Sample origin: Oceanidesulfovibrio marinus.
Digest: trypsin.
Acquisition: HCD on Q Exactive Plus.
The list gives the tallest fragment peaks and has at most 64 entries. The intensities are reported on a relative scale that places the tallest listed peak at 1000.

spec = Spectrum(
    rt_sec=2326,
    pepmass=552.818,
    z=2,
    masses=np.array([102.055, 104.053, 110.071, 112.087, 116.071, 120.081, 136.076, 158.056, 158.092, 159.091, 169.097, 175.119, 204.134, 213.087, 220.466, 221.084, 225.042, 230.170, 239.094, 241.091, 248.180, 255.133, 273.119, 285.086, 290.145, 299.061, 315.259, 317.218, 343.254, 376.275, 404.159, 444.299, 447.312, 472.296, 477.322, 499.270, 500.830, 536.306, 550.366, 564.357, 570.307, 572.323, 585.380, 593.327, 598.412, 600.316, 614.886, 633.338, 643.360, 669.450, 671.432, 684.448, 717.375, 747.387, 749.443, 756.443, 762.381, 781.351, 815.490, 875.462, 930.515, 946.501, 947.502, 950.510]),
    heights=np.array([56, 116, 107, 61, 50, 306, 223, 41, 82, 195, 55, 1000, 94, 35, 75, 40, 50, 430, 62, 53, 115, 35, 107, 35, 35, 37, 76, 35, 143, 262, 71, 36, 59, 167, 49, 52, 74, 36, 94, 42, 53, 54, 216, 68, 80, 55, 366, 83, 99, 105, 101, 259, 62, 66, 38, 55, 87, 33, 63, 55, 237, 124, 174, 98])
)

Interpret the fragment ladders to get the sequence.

Since the precursor at m/z 552.818 has charge 2+, its neutral mass is 1103.621 Da.

Reading the y ions from the C-terminus, with water plus a proton (19.018) as the start:
y1 175.119: +156.101 = R
y2 290.145: +115.026 = D
y(n) 633.338: +343.193 = an unresolved gap
y(n) 762.381: +129.043 = E
From the last y ion up to MH+: 342.25 = L/I with the terminal +229.16

b series from the N-terminal end, starting value H+ (1.007):
b1 343.254: +342.247 = L/I with the terminal +229.16
b2 472.296: +129.042 = E
b3 585.380: +113.084 = L/I
b4 684.448: +99.068 = V
b5 815.490: +131.042 = M
b6 930.515: +115.025 = D
Mass difference, last b ion to MH+ minus H2O: 156.10 = R

The match is the peptide [+229.1629]-LELVMDR. Its calculated mass is 1103.621 Da. Note that the steps do not separate L from I.

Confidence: firm
Explained peaks:
imm E: 102.06
imm M: 104.05
imm R-NH3: 112.09
y1-NH3: 158.09
y1: 175.12
tag ion: 230.17
y2-NH3: 273.12
y2: 290.15
a1: 315.26
b1: 343.25
y3-NH3: 404.16
a2: 444.30
b2: 472.30
b3: 585.38
y5: 633.34
b4: 684.45
y6: 762.38
b5: 815.49
b6: 930.52